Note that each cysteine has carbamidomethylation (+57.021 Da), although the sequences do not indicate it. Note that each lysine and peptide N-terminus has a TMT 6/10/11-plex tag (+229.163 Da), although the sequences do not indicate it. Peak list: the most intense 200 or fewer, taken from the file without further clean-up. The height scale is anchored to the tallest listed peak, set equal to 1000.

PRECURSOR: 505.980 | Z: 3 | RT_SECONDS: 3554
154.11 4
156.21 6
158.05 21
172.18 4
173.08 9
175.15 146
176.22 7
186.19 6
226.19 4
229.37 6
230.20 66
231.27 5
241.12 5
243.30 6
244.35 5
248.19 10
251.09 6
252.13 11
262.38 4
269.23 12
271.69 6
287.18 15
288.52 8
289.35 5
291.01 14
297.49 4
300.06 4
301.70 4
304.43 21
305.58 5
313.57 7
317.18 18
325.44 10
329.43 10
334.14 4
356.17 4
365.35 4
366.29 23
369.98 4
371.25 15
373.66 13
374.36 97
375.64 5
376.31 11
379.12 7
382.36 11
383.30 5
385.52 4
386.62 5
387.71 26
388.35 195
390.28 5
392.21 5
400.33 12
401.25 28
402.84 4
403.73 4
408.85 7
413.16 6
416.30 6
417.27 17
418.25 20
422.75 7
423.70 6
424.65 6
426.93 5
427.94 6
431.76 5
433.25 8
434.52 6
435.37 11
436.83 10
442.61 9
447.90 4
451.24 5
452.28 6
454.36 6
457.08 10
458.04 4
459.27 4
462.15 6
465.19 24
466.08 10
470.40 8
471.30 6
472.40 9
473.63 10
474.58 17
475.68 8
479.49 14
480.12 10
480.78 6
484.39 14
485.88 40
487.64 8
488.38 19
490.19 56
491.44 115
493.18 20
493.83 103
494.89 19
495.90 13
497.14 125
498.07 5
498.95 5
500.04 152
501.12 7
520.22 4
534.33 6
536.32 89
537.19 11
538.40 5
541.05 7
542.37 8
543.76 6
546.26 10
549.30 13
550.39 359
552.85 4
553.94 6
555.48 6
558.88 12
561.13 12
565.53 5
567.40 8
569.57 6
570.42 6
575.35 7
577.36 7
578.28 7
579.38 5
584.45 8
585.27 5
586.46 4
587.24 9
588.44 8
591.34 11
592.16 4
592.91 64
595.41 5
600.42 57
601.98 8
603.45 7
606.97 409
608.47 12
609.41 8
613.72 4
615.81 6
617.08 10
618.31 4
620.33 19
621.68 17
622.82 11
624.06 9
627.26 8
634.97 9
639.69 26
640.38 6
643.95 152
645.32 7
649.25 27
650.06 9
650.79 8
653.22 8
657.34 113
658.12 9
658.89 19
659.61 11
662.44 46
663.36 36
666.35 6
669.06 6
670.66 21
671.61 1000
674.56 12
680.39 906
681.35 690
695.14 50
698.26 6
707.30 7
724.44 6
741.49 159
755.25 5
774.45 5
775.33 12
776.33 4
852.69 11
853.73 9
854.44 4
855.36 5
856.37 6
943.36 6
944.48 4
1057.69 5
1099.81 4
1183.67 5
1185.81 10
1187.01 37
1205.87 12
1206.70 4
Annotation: 175.15 [y1+ +R], 304.43 [y2+ +E], 741.49 [y7+], 600.42 [y9++ +TK], 388.35 [b3++ +STK], 465.19 [b5++ +PG], 493.83 [b6++ +G], 606.97 [b8++ +LL], 671.61 [b9++ +E], 158.05 [y1-NH3+], 662.44 [b9-H2O++], 500.04 [parent-H2O+++]
Rank 1: STKPGGLLER (99%)
Chemical formula: C61[13C]8H120N16[15N]2O19 | Share of listed intensity explained: 34% | Bond coverage: 6 of 9 | Taxon: Paratrimastix pyriformis | Order not shown by the fragments: T2-K3, P4-G5

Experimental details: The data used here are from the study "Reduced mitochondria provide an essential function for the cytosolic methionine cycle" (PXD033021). The biological material was derived from Paratrimastix pyriformis. Recorded for this sample: material: cells; tmt channels: differential centrifugation subcellular fractions (LOPIT). The sample was digested using trypsin. The instrument in this experiment was Orbitrap Fusion; ions were fragmented by CID. MS2 resolution: low (0.5 m/z tolerance).